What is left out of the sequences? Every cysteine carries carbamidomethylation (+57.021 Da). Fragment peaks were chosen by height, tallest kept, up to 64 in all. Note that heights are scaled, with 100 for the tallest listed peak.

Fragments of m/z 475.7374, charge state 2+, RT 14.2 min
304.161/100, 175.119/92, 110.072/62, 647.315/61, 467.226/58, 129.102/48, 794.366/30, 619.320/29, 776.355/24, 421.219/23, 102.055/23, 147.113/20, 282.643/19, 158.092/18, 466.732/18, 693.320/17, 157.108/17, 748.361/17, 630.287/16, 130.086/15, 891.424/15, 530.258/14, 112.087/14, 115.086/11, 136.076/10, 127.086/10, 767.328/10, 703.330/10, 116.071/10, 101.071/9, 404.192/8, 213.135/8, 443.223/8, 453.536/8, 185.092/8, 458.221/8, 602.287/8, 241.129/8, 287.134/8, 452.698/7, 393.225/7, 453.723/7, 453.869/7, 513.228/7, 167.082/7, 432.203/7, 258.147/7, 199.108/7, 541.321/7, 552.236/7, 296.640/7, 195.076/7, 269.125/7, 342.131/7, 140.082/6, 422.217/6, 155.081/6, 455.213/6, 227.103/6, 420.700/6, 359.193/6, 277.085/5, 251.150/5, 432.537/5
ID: RTYPEER 0.99
Chemical formula: C40H63N13O14
Calculated monoisotopic mass: 949.4617 Da
Precursor mass error: -1.6 ppm
Share of listed intensity explained: 60%
Bonds covered: 5 of 6
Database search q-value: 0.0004
From protein: YLP motif-containing protein 1 (Ylpm1, Q9R0I7)
Order not shown by the fragments: P4-E5
Peaks accounted for:
y_2	304.161
y_1	175.119
b_5	647.315
prec-NH3++	467.226
y_6	794.366
a_5	619.320
b_6	776.355
b_3	421.219
imm(E)	102.055
y_1-NH3	158.092
prec-H2O++	466.732
y_5	693.320
y_1-H2O	157.108
a_6	748.361
b_5-NH3	630.287
y_4	530.258
imm(R-NH3)	112.087
imm(Y)	136.076
b_3-NH3	404.192
b_2-NH3	241.129
y_2-NH3	287.134
a_3	393.225
y_4-NH3	513.228
internal PE-CO	199.108
internal PE	227.103

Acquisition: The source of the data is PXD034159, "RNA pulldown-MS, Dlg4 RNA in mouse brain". The biological material was derived from Mus musculus. Experimental condition: material: brain lysate; extract: RNA pulldown eluate (biotin elution). Digest: trypsin. Which instrument? Q Exactive HF.